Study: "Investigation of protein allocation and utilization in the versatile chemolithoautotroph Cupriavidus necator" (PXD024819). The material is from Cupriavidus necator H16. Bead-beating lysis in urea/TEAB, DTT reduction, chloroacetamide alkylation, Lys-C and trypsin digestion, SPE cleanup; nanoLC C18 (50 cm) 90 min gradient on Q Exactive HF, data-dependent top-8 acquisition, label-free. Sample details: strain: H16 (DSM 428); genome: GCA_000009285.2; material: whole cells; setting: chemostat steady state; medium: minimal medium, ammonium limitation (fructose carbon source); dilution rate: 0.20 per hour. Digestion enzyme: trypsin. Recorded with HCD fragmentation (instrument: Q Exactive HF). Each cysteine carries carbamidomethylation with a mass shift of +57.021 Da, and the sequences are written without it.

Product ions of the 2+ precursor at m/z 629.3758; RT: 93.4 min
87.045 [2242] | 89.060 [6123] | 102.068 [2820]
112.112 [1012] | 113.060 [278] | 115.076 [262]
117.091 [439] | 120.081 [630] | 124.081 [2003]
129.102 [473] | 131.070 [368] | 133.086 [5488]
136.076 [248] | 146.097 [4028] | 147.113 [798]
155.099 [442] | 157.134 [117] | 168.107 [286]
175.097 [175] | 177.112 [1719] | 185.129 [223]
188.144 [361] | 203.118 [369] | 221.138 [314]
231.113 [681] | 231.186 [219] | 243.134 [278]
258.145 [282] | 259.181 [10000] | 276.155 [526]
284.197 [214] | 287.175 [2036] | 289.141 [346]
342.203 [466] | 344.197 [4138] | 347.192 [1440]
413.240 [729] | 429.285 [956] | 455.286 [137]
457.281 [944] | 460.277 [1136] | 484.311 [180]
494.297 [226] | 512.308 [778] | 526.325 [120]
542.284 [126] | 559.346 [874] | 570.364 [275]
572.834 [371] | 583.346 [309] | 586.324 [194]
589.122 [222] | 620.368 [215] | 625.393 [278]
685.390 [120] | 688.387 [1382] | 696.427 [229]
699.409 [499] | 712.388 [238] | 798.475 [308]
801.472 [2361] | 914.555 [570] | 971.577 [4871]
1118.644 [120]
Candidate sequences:
  [Delta:H(2)C(2)]-LFGLLEVIAEK, probability 0.85
Precursor error: -0.8 ppm; Backbone bonds with an ion: 10 of 10; Protein match: IclR family transcriptional regulator (H16_B1889, Q0K003); Order not shown by the fragments: none
Fragment ions: 147.113 = y1, 276.155 = y2, 347.192 = y3, 460.277 = y4, 559.346 = y5, 688.387 = y6, 801.472 = y7, 914.555 = y8, 971.577 = y9, 1118.644 = y10, 287.175 = b2, 344.197 = b3, 457.281 = b4, 570.364 = b5, 699.409 = b6, 798.475 = b7, 129.102 = y1-H2O, 258.145 = y2-H2O, 112.112 = a1, 259.181 = a2, 429.285 = a4, 620.368 = p-H2O(2+), 157.134 = IA-CO internal, 185.129 = IA internal, 243.134 = LE internal, 284.197 = GLL internal, 342.203 = LEV internal, 413.240 = GLLE internal, 455.286 = LLEV internal, 120.081 = imm. F